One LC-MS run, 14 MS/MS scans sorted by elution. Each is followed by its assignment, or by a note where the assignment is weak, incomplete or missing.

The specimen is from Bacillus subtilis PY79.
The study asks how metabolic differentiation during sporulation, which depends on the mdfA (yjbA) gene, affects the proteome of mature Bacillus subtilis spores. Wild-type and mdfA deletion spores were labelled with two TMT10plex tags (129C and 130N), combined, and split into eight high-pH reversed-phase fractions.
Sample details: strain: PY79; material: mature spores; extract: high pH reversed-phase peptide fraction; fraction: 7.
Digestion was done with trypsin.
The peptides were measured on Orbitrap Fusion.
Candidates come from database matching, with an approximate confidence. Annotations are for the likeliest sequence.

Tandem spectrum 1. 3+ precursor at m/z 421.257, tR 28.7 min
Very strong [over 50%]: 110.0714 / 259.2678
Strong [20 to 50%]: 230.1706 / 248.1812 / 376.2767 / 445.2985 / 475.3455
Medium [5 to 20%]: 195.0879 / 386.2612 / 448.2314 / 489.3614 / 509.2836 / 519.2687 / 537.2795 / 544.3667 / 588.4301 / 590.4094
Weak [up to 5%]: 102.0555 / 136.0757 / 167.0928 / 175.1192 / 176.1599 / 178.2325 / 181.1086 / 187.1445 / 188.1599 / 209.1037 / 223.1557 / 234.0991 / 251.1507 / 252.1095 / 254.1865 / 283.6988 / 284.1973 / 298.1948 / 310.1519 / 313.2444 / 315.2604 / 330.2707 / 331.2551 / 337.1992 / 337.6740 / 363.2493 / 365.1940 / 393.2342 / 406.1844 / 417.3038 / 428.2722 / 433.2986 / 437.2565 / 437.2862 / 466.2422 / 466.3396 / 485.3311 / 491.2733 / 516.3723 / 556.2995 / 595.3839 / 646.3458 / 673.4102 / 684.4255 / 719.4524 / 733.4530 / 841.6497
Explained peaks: {"immonium H": 110.07, "a2": 167.09, "internal-AH-CO": 181.11, "b2": 195.09, "internal-AH": 209.10, "internal-HI-CO": 223.16, "cleaved tag": 230.17, "b3-H2O": 234.10, "internal-HI": 251.15, "b3": 252.11, "internal-TAH": 310.15, "a4": 337.20, "b7 2+": 337.67, "y4 2+": 363.25, "b4": 365.19, "y1": 376.28, "b5-H2O": 448.23, "b5": 466.24, "y2": 475.35, "a6": 509.28, "b6-H2O": 519.27, "b6": 537.28, "y3": 588.43}
Sequence: HGGLTAHIVK(+229.16)
Reliability: very strong
Modifications: a TMT 6/10/11-plex tag on K10
From protein: Probable inactive metalloprotease YmfF (ymfF, O31764)

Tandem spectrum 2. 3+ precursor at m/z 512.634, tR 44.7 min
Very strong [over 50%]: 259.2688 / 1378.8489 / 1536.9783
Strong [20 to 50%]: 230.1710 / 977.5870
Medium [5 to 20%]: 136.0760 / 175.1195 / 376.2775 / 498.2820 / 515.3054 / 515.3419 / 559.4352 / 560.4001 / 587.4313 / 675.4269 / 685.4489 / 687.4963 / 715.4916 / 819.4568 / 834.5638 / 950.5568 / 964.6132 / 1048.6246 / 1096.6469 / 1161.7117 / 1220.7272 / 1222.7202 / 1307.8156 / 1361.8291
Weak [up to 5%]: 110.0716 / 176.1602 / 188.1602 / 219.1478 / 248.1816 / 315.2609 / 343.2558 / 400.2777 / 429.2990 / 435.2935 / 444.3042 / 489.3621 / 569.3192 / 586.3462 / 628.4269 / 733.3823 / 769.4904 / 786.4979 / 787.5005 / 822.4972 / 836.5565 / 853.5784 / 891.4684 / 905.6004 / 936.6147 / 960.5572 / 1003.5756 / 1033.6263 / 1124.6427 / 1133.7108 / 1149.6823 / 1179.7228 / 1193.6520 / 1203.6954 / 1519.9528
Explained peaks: {"immonium Y": 136.08, "y1": 175.12, "cleaved tag": 230.17, "a1": 315.26, "b1": 343.26, "b2": 444.30, "y4-NH3": 498.28, "y4": 515.31, "b3": 515.34, "y5-NH3": 569.32, "y5": 586.35, "b4": 628.43, "b5": 685.45, "b6": 786.50, "b6 isotope": 787.50}
Sequence: (+229.16)-ITAIGTYAPSRR picked at isotope +1
Reliability: strong
Modifications: a TMT 6/10/11-plex tag on the N-terminus
From protein: Beta-ketoacyl-[acyl-carrier-protein] synthase III 2 (fabHB, O07600)

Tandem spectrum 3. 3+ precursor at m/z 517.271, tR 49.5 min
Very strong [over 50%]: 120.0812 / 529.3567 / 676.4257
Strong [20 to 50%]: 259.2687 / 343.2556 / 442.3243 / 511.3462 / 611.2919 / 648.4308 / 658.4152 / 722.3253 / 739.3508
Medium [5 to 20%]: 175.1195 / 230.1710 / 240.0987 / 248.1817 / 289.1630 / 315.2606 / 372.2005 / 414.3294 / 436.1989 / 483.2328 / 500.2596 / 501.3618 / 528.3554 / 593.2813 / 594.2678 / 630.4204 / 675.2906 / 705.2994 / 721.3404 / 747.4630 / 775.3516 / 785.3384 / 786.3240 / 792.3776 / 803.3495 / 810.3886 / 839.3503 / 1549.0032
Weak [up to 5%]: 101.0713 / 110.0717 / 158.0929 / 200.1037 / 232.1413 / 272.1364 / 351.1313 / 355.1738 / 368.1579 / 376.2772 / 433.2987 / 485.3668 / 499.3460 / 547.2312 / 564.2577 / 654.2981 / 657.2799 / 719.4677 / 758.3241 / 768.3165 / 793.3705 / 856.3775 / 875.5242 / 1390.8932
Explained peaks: {"immonium Q": 101.07, "immonium F": 120.08, "y1-NH3": 158.09, "y1": 175.12, "internal-AQ": 200.10, "cleaved tag": 230.17, "y2": 232.14, "internal-QQ(-17.03)": 240.10, "y3-NH3": 272.14, "y3": 289.16, "a1": 315.26, "b1": 343.26, "internal-QQ(-17.03)Q": 368.16, "y4-CH4SO": 372.20, "a2": 414.33, "y4": 436.20, "b2": 442.32, "y5-CH4SO": 500.26, "a3": 501.36, "b3-H2O": 511.35, "b3": 529.36, "y5-NH3": 547.23, "y5": 564.26, "y6-CH4SO": 611.29, "a4": 648.43, "b4-H2O": 658.42, "y6": 675.29, "b4": 676.43, "a5": 719.47, "y7-CH4SO": 739.35, "b5": 747.46, "y7-NH3": 786.32, "y7": 803.35, "y8-CH4SO": 810.39, "b6": 875.52}
Sequence: (+229.16)-LVSFAQQ(-17.03)QM(+15.99)GGR
Reliability: moderate
Other candidates: (+229.16)-LVSFAQQQ(-17.03)M(+15.99)GGR [very weak]

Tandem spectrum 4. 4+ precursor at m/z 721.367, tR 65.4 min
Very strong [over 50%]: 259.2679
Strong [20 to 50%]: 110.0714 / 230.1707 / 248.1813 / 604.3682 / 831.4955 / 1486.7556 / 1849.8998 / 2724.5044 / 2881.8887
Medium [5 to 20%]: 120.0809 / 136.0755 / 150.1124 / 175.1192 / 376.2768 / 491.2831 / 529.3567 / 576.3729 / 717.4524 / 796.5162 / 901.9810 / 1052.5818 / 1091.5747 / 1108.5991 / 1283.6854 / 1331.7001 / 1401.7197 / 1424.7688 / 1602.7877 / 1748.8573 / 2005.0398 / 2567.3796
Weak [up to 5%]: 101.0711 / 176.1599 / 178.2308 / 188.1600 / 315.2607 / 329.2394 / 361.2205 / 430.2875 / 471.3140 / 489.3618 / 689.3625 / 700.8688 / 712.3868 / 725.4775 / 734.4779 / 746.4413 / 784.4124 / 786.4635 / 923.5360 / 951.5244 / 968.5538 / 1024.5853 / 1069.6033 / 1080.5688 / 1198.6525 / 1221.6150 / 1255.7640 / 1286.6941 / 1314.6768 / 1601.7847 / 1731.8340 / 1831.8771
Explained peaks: {"immonium Q": 101.07, "immonium H": 110.07, "immonium F": 120.08, "immonium Y": 136.08, "y1": 175.12, "cleaved tag": 230.17, "b3": 491.28, "a4": 576.37, "b4": 604.37, "b11-H2O 2+": 700.87, "y7-NH3": 712.39, "b5": 717.45, "b6": 831.50, "b7-NH3": 951.52, "b7": 968.55, "b8-NH3": 1052.58, "b8": 1069.60, "y11-CH4SO": 1108.60, "b9-H2O": 1198.65, "b10-NH3": 1314.68, "b10": 1331.70, "y14-CH4SO": 1486.76, "y15-CH4SO": 1601.78, "y15-CH4SO isotope": 1602.79, "y16-CH4SO": 1748.86, "y17-CH4SO": 1849.90}
Sequence: (+229.16)-GFGILNHTFDSYQPM(+15.99)QAGQVGGRR picked at isotope +1
Reliability: strong
Modifications: a TMT 6/10/11-plex tag on the N-terminus and oxidation on M15
From protein: Large ribosomal subunit assembly factor BipA (bipA, O07631)

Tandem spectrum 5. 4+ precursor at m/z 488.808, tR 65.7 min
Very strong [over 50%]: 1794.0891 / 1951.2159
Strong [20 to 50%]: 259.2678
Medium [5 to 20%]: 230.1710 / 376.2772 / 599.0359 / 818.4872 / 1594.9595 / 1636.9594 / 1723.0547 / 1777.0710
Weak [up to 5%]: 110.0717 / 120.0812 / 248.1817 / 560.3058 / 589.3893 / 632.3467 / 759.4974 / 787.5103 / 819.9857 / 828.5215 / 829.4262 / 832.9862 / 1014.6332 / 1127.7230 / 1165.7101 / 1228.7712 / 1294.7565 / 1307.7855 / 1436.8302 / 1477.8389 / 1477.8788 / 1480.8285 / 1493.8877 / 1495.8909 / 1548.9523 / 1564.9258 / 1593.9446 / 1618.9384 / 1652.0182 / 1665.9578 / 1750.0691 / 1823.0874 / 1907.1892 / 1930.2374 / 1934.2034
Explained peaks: none
Sequence: no reliable match

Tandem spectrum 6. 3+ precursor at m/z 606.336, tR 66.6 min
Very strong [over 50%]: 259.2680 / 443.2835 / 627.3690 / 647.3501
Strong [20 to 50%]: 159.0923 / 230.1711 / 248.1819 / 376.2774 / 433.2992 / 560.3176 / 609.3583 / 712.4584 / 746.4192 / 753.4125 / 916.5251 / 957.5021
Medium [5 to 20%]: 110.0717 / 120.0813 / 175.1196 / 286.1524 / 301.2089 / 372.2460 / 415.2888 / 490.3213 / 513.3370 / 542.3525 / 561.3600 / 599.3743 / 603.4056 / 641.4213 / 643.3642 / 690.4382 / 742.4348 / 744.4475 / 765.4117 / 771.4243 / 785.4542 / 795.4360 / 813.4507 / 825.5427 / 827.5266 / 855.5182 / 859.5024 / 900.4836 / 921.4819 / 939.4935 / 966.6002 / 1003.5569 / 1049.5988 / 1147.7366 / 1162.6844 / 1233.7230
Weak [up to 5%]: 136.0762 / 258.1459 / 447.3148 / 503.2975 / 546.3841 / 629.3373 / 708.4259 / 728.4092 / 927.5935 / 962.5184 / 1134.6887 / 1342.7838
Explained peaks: {"immonium W": 159.09, "y1": 175.12, "cleaved tag": 230.17, "internal-SGL": 258.15, "y2-NH3": 286.15, "b1": 301.21, "b2": 372.25, "a3": 415.29, "b3": 443.28, "y4": 503.30, "y5": 560.32, "a5": 599.37, "b5-H2O": 609.36, "b5": 627.37, "y6-H2O": 629.34, "y6": 647.35, "y7-H2O": 728.41, "y7": 746.42, "a6": 785.45, "b6-H2O": 795.44, "b6": 813.45, "y8": 859.50, "b7": 900.48, "y9": 916.53, "b8-H2O": 939.49, "b8": 957.50, "y10": 1003.56}
Sequence: (+229.16)-AAAPSWSGLVSGTVQR picked at isotope +1
Reliability: very strong
Modifications: a TMT 6/10/11-plex tag on the N-terminus
From protein: 1-deoxy-D-xylulose-5-phosphate synthase (dxs, P54523)

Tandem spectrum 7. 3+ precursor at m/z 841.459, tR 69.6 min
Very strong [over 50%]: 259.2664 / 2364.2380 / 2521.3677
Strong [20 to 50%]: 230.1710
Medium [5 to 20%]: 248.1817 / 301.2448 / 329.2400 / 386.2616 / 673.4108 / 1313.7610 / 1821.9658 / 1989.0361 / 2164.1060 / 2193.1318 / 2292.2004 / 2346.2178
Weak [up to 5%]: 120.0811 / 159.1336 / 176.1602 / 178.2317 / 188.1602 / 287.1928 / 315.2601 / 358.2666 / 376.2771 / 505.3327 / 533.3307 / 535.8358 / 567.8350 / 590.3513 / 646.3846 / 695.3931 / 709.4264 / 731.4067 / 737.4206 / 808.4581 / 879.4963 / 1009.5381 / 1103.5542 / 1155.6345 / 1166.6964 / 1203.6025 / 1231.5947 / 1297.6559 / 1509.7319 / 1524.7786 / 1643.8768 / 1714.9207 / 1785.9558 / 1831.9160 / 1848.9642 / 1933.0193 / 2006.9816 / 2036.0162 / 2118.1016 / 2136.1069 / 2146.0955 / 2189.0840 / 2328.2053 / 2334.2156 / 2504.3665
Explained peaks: {"immonium F": 120.08, "cleaved tag": 230.17, "a1": 301.24, "b1": 329.24, "a2": 358.27, "y1": 376.28, "b2": 386.26, "a3": 505.33, "b3": 533.33, "y6-NH3 2+": 535.84, "b4": 590.35, "y4": 673.41, "a5": 709.43, "b5": 737.42, "b6": 808.46, "b7": 879.50, "b17 2+": 1009.54, "a11": 1203.60, "b11": 1231.59, "y12": 1643.88, "y13": 1714.92, "y14": 1785.96, "y15": 1933.02}
Sequence: (+229.16)-VGFGFAAGGSEFGGK(+229.16)PAEK(+229.16) plus a sodium ion in place of a proton (+21.982 Da), site not determined
Reliability: weak

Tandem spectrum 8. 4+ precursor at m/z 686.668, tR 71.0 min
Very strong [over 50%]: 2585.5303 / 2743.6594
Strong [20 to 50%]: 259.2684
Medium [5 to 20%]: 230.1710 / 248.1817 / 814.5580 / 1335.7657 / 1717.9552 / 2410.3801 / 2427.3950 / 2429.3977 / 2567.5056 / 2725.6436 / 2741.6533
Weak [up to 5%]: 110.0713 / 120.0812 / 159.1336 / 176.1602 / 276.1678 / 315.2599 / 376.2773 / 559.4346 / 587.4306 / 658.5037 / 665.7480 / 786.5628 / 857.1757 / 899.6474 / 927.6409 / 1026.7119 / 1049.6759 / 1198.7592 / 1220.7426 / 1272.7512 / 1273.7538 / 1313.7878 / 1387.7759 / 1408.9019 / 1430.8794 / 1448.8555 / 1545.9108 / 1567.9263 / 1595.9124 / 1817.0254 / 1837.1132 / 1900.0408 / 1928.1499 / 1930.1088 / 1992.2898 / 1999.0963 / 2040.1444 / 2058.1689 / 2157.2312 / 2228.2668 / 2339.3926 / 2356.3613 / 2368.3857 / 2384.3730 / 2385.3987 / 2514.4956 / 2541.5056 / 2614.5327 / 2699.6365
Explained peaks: {"immonium F": 120.08, "cleaved tag": 230.17, "y1": 376.28, "a1": 559.43, "b1": 587.43, "a2": 658.50, "a3": 786.56, "b3": 814.56, "a4": 899.65, "b4": 927.64, "b5": 1026.71, "y5": 1049.68, "b7": 1198.76, "b8": 1335.77, "y8": 1408.90, "b9": 1448.86, "y9": 1545.91, "a10": 1567.93, "b10": 1595.91, "y11": 1717.96, "y12": 1817.03, "y13": 1930.11, "y14-H2O": 2040.14, "y14": 2058.17, "y15": 2157.23, "b15": 2368.39, "precursor": 2743.66}
Sequence: (+229.16)-K(+229.16)VQLVGDDLFVTNTK(+229.16)K(+229.16) and a sodium ion in place of a proton (+21.982 Da), position not fixed by the fragments
Reliability: weak

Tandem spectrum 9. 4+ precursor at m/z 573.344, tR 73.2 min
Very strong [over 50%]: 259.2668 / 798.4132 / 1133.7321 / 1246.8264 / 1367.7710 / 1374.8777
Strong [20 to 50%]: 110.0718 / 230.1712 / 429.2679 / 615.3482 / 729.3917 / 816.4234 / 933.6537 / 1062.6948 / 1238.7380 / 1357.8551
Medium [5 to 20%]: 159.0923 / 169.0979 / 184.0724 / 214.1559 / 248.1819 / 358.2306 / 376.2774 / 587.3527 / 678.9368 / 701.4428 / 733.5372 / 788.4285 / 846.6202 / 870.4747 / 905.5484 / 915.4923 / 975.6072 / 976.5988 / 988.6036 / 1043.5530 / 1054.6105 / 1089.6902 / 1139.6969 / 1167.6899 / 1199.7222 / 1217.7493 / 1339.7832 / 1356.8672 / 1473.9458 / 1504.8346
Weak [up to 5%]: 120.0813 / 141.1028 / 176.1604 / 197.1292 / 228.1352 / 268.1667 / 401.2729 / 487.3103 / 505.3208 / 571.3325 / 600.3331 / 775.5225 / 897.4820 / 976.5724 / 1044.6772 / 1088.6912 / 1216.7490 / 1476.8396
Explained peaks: {"immonium W": 159.09, "internal-VQ": 228.14, "cleaved tag": 230.17, "b2": 358.23, "y1": 376.28, "a3": 401.27, "b3": 429.27, "a4": 587.35, "b4": 615.35, "y8-H2O 2+": 678.94, "b5": 729.39, "y2": 733.54, "a6": 788.43, "b6-H2O": 798.41, "b6": 816.42, "y3": 846.62, "b7-H2O": 897.48, "b7": 915.49, "y4": 933.65, "b8": 1043.55, "y5-H2O": 1044.68, "y5": 1062.69, "y6": 1133.73, "y7": 1246.83, "y8-H2O": 1356.87, "y8-NH3": 1357.86, "y8": 1374.88, "y9": 1473.95}
Sequence: (+229.16)-GAAWNSVQIAESLK(+229.16)K(+229.16) picked at isotope +1
Reliability: very strong
Modifications: a TMT 6/10/11-plex tag on the N-terminus, a TMT 6/10/11-plex tag on K14 and a TMT 6/10/11-plex tag on K15
From protein: Aspartate-semialdehyde dehydrogenase (asd, Q04797)

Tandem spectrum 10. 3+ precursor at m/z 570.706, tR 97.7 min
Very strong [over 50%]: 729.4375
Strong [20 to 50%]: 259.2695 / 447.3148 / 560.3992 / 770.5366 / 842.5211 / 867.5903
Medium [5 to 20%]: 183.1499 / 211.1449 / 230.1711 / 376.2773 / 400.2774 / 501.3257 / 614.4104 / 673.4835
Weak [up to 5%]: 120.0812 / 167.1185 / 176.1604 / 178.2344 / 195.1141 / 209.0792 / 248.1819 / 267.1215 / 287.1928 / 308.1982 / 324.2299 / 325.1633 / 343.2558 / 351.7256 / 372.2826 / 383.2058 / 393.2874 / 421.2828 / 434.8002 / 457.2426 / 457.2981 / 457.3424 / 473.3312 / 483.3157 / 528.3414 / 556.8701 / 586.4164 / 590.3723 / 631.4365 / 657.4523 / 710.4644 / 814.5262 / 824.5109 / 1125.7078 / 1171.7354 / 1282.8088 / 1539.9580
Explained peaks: {"internal-PP-CO": 167.12, "internal-LP-CO": 183.15, "internal-PP": 195.11, "internal-LP": 211.14, "cleaved tag": 230.17, "b1": 287.19, "internal-LPP": 308.20, "internal-PII": 324.23, "a2": 372.28, "y1": 376.28, "b2": 400.28, "internal-LPPI": 421.28, "y2": 447.31, "a3": 473.33, "b3-H2O": 483.32, "b3": 501.33, "y3": 560.40, "a4": 586.42, "b4": 614.41, "y4": 673.48, "b5": 729.44, "y5": 770.54, "a6": 814.53, "b6-H2O": 824.51, "b6": 842.52, "y6": 867.59}
Sequence: (+229.16)-GITLDLPPIIAK(+229.16) picked at isotope +1
Reliability: very strong
Modifications: a TMT 6/10/11-plex tag on the N-terminus and a TMT 6/10/11-plex tag on K12
From protein: UPF0354 protein YtpQ (ytpQ, O34496)

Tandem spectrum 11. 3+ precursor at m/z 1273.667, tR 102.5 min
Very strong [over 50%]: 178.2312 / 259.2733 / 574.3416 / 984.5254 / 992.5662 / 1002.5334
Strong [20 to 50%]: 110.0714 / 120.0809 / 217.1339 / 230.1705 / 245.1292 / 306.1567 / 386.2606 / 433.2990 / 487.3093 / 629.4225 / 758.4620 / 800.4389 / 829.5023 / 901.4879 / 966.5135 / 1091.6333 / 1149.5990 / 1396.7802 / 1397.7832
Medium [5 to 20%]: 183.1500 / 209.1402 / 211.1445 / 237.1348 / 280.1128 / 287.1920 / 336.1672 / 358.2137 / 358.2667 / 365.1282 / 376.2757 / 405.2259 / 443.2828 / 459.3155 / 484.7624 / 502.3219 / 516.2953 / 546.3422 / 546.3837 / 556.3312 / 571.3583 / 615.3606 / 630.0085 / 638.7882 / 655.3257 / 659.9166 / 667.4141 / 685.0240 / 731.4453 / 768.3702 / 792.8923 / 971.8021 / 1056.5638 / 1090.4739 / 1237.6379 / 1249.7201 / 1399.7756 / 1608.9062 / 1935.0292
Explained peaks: {"immonium H": 110.07, "immonium F": 120.08, "cleaved tag": 230.17, "b1": 287.19, "internal-PAH": 306.16, "internal-PFL": 358.21, "a2": 358.27, "internal-C(+57.02)FG": 365.13, "y1": 376.28, "b2": 386.26, "internal-PAHV": 405.23, "y2": 433.30, "a3": 459.32, "b3": 487.31, "internal-PLPAH": 516.30, "y3": 546.38, "b4-H2O": 556.33, "b4": 574.34, "internal-PLPAHV": 615.36, "y4-CH4SO": 629.42, "y5-CH4SO": 758.46, "b6": 800.44, "y6-CH4SO": 829.50, "b7": 901.49, "b8-H2O": 984.53, "y7-CH4SO": 992.57, "b8": 1002.53, "y7": 1056.56, "y8-CH4SO": 1091.63, "b9": 1149.60, "y11-CH4SO": 1396.78, "y11-CH4SO isotope": 1397.78}
Sequence: (+229.16)-GVTSPETTFSTC(+57.02)FGSPFLPLPAHVYAEM(+15.99)LGK(+229.16) picked at isotope +3
Reliability: strong
Modifications: a TMT 6/10/11-plex tag on the N-terminus, carbamidomethylation on C12, oxidation on M28 and a TMT 6/10/11-plex tag on K31
From protein: Phosphoenolpyruvate carboxykinase (ATP) (pckA, P54418)

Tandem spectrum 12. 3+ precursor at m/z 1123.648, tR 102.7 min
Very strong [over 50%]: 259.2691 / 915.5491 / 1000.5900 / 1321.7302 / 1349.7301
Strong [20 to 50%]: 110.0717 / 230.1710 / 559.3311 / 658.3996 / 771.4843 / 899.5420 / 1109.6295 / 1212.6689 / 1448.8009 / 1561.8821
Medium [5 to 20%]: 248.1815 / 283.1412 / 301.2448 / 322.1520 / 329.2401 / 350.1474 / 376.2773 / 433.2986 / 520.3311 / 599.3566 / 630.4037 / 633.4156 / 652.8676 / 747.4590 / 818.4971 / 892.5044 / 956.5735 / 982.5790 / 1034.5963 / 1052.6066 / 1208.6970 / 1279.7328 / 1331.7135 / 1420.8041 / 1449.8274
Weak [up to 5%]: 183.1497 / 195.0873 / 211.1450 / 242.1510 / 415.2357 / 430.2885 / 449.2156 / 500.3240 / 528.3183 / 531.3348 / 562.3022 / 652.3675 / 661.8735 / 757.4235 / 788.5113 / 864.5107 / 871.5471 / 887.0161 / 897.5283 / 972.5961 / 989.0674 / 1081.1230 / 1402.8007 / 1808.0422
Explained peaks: {"immonium H": 110.07, "internal-LP-CO": 183.15, "internal-GH": 195.09, "internal-LP": 211.15, "cleaved tag": 230.17, "internal-LQ": 242.15, "internal-PAN": 283.14, "a1": 301.24, "b1": 329.24, "internal-PDH": 350.15, "y1": 376.28, "internal-PLFG": 415.24, "b2": 430.29, "y2": 433.30, "internal-PDHV": 449.22, "y3": 520.33, "internal-PLFGL": 528.32, "a3": 531.33, "b3": 559.33, "internal-PDHVL": 562.30, "internal-PLFGLA": 599.36, "a4": 630.40, "y4": 633.42, "b4": 658.40, "y5": 747.46, "b5": 771.48, "y6": 818.50, "a6": 871.55, "b6": 899.54, "y7": 915.55, "a7": 972.60, "b7-H2O": 982.58, "b7": 1000.59, "y8-H2O": 1034.60, "y8": 1052.61, "y9": 1109.63, "y10": 1208.70, "b9": 1212.67, "y11": 1279.73, "a10": 1321.73, "b10-H2O": 1331.71, "b10": 1349.73, "a11": 1420.80, "b11": 1448.80, "b12": 1561.88}
Sequence: (+229.16)-VTEVLQTPDHVLPLFGLAVGHPANLSGK(+229.16) picked at isotope +1
Reliability: very strong
Modifications: a TMT 6/10/11-plex tag on the N-terminus and a TMT 6/10/11-plex tag on K28
From protein: FMN reductase (NADPH) (nfrA1, P39605)

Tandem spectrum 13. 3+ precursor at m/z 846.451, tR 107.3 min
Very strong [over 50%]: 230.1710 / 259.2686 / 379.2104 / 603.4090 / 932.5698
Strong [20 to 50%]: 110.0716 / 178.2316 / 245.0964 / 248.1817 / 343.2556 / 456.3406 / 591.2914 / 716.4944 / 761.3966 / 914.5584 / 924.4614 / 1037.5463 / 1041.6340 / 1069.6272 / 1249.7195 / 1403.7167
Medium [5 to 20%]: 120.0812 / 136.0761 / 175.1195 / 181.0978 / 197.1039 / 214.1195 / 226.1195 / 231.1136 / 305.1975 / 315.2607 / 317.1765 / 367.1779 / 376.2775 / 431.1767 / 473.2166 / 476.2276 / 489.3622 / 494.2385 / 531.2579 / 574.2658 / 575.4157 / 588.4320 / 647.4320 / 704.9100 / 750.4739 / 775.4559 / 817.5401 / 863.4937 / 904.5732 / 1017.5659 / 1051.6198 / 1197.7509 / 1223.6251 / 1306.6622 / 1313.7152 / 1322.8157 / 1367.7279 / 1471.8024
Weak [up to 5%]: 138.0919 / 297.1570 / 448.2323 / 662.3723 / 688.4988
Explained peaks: {"immonium H": 110.07, "immonium F": 120.08, "immonium Y": 136.08, "y1": 175.12, "cleaved tag": 230.17, "internal-PM(+15.99)": 245.10, "a1": 315.26, "b1": 343.26, "y3": 379.21, "internal-PM(+15.99)W": 431.18, "b2": 456.34, "y4-H2O": 476.23, "y4": 494.24, "y5-NH3": 574.27, "a3": 575.42, "y5": 591.29, "b3": 603.41, "a4": 688.50, "b4": 716.49, "y7": 761.40, "a6": 904.57, "b6-H2O": 914.56, "y8": 924.46, "b6": 932.57, "y9": 1037.55, "a7": 1041.63, "b7-H2O": 1051.62, "b7": 1069.63, "y10": 1223.63, "b9-CH4SO": 1249.72, "y11-CH4SO": 1306.66, "b9": 1313.72, "y12-CH4SO": 1403.72}
Sequence: (+229.16)-ILFLESHPM(+15.99)WLYGLPN(+0.98)GFR picked at isotope +1
Reliability: strong
Modifications: a TMT 6/10/11-plex tag on the N-terminus, oxidation on M9 and deamidation on N16
From protein: Spore protein YkvP (ykvP, O31681)

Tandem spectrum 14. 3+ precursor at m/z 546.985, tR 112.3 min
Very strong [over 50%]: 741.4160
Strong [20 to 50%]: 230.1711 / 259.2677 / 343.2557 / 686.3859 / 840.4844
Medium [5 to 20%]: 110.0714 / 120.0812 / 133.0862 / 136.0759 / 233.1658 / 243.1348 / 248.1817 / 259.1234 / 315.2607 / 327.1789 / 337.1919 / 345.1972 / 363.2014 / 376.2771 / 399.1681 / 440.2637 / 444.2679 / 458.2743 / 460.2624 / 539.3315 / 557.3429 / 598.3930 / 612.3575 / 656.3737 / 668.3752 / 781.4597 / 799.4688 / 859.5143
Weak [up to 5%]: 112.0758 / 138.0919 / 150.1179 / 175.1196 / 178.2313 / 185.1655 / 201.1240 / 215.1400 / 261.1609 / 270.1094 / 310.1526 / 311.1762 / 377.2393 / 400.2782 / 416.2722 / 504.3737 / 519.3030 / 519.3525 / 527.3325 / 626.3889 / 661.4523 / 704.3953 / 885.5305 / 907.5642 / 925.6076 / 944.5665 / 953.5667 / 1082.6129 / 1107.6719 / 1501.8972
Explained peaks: {"y1": 175.12, "internal-LE-CO": 215.14, "cleaved tag": 230.17, "internal-LE": 243.13, "a1": 315.26, "y3-H2O": 327.18, "b1": 343.26, "internal-PWD": 399.17, "y4-H2O": 440.26, "y4": 458.27, "y5-H2O": 539.33, "y5": 557.34, "a3": 598.39, "b3": 626.39, "y6-H2O": 668.38, "y6": 686.39, "b4": 741.42, "y7-H2O": 781.46, "y7": 799.47, "b5": 840.48, "b6": 953.57, "b7": 1082.61}
Sequence: (+229.16)-IPWDVLEVIS(-18.01)TR
Reliability: weak
Other candidates: (+229.16)-IPWDVLEVIST(-18.01)R [very weak]
From protein: GMP synthase [glutamine-hydrolyzing] (guaA, P29727)